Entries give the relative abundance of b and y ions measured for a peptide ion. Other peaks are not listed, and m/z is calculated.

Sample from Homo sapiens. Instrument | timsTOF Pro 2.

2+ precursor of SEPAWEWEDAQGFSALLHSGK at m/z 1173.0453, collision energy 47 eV
428.225 100 y4
541.309 62 y5
571.251 69 b5
654.393 71 y6
700.294 41 b6
1015.416 52 b8
1016.552 25 y10
1130.443 11 b9
1201.480 24 b10
1215.648 14 y12
1329.538 26 b11
1330.675 24 y13

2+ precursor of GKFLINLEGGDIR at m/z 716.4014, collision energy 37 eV
288.203 76 y2
333.192 73 b3
446.276 85 b4
517.273 35 y5
559.360 18 b5
646.315 68 y6
759.400 87 y7
873.442 77 y8
986.527 89 y9
1099.611 16 y10
1246.679 100 y11

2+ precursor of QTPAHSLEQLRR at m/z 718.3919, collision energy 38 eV
327.166 43 b3
398.203 46 b4
622.294 100 b6
701.405 52 y5
735.378 15 b7
814.489 57 y6
1038.580 13 y8
1109.617 28 y9

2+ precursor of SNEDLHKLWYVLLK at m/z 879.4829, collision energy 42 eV
260.197 71 y2
446.152 21 b4
696.295 100 b6
934.576 38 y7
1062.671 17 y8
1199.730 43 y9
1498.769 36 b12

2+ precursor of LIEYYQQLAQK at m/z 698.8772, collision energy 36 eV
227.175 47 b2
275.171 35 y2
346.208 61 y3
356.218 65 b3
459.293 78 y4
587.351 57 y5
682.345 23 b5
715.410 78 y6
810.403 25 b6
878.473 42 y7
938.462 40 b7
1041.536 96 y8
1170.579 100 y9
1283.663 11 y10

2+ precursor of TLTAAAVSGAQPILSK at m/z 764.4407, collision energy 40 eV
215.139 18 b2
234.145 18 y2
316.187 16 b3
347.229 39 y3
387.224 42 b4
458.261 30 b5
529.298 49 b6
557.366 100 y5
628.366 31 b7
685.424 52 y6
715.398 14 b8
756.461 23 y7
772.420 13 b9
813.483 70 y8
843.457 21 b10
900.515 42 y9
971.516 17 b11
999.583 29 y10
1070.620 46 y11
1141.658 58 y12
1181.652 22 b13
1212.695 23 y13
1313.742 6 y14

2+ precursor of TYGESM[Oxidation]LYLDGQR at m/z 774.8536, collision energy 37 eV
265.118 100 b2
360.199 35 y3
475.226 17 y4
588.310 94 y5
751.373 59 y6
798.334 42 b7
1284.589 21 y11

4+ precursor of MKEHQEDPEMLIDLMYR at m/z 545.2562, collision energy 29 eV
469.223 100 y3
526.244 34 b4
582.307 49 y4
628.258 50 b10 2+
684.800 34 b11 2+
697.334 60 y5
698.336 47 y11 2+
783.345 10 b6
810.418 12 y6
898.372 35 b7
1124.468 10 b9
1255.508 37 b10

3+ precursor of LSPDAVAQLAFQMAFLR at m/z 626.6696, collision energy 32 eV
288.203 100 y2
435.271 38 y3
506.309 30 y4
583.309 63 b6
637.349 77 y5
654.346 32 b7
765.408 38 y6
782.404 77 b8
895.488 16 b9
912.476 37 y7
983.513 62 y8
1096.597 14 y9
1295.693 14 y11

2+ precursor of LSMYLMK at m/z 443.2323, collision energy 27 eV
278.153 12 y2
332.164 38 b3
391.237 45 y3
495.227 81 b4
554.301 39 y4
685.341 70 y5
739.352 8 b6
772.373 100 y6

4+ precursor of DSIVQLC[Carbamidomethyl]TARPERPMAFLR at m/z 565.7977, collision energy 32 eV
288.203 59 y2
445.755 48 y7 2+
506.309 50 y4
558.803 70 y9 2+
636.853 43 y10 2+
637.349 76 y5
734.402 100 y6
802.911 22 y13 2+
859.453 28 y14 2+
890.503 52 y7

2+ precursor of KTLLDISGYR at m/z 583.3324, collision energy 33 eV
482.236 41 y4
595.320 100 y5
710.347 75 y6
823.431 41 y7
936.515 73 y8
1037.563 100 y9

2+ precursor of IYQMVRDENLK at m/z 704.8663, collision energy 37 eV
374.240 100 y3
405.213 54 b3
503.282 13 y4
635.322 35 b5
873.479 57 y7
906.450 42 b7
1035.493 11 b8
1132.578 41 y9
1149.536 13 b9
1262.620 12 b10
1295.641 39 y10

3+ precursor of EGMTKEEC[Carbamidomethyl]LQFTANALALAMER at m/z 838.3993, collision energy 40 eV
187.071 11 b2
304.162 3 y2
318.112 27 b3
403.173 11 b7 2+
419.159 22 b4
435.202 38 y3
483.189 2 b8 2+
494.766 2 y9 2+
506.239 57 y4
539.731 12 b9 2+
547.254 3 b5
603.760 30 b10 2+
619.323 100 y5
654.342 6 y12 2+
676.297 12 b6
677.294 23 b11 2+
690.360 98 y6
718.372 17 y13 2+
727.818 7 b12 2+
763.337 11 b13 2+
803.444 65 y7
805.340 11 b7
820.358 14 b14 2+
855.877 21 b15 2+
874.482 34 y8
912.419 9 b16 2+
947.937 13 b17 2+
965.370 15 b8
988.524 54 y9
1004.479 10 b18 2+
1039.998 7 b19 2+
1059.562 30 y10
1078.454 23 b9
1098.543 3 y19 2+
1160.609 11 y11
1164.063 2 y20 2+
1192.574 7 y21 2+
1206.513 24 b10
1307.678 18 y12
1353.581 17 b11
1435.736 11 y13
1454.629 12 b12
1525.666 6 b13